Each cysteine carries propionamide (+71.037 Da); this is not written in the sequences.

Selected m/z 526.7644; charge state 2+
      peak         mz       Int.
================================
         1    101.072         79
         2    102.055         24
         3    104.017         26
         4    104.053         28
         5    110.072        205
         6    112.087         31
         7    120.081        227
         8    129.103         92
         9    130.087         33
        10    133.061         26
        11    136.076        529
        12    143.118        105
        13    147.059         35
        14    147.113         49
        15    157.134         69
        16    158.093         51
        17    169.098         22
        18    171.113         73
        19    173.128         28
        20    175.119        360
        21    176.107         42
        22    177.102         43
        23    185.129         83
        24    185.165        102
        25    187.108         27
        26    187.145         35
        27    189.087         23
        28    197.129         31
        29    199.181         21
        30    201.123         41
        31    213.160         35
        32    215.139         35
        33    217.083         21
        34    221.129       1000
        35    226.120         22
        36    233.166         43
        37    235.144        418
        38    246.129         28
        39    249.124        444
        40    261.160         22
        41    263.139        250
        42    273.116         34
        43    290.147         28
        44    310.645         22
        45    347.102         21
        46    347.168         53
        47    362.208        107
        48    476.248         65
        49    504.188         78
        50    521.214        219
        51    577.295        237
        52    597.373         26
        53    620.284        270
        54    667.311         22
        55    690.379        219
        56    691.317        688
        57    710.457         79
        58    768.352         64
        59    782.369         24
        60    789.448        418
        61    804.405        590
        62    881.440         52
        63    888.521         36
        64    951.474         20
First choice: TFIAVCGDR
P(correct): 99%
Modifications: only the fixed ones | Explained intensity: 56% | Bond coverage: 8 of 8 | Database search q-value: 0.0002
Matched peaks: y1+ 175.119; y2+ 290.147; y3+ 347.168; y4+ 521.214; y5+ 620.284; y5++ 310.645; y6+ 691.317; y7+ 804.405; y8+ 951.474; b2+ 249.124; b3+ 362.208; y1-NH3+ 158.093; y4-NH3+ 504.188; a2+ 221.129; internal AV-CO 143.118; internal IA-CO 157.134; internal AV 171.113; internal IA 185.129; internal FI-CO 233.166; internal FI 261.160; internal CGD 347.102; immonium R-NH3 112.087; immonium F 120.081
Likely interfering peptide: YVVITSVDR/2 at m/z 526.30, with b2+ 263.139; y4+ 476.248; y5+ 577.295; y6+ 690.379; y7+ 789.448; y8+ 888.521

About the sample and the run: Protein digestion was performed with trypsin. The experiment used Q Exactive as its mass spectrometer.